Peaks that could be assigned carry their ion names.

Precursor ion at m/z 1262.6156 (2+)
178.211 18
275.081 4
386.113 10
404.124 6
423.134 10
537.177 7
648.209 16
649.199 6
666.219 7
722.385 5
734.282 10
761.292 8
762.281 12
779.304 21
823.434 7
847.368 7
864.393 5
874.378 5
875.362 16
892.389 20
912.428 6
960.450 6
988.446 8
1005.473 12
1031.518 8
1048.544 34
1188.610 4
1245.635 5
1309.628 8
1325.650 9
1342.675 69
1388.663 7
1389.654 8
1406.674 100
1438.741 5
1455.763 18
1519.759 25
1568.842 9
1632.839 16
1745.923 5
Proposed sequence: no peptide assigned
Precursor neutral mass: 2523.217 Da

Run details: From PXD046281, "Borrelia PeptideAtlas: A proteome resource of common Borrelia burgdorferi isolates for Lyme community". This one is from Borreliella burgdorferi. Conditions of this sample: run type: fraction series; strain: B31-5A4; extract: total proteome, high pH reversed-phase fractionation; fraction: fraction 11.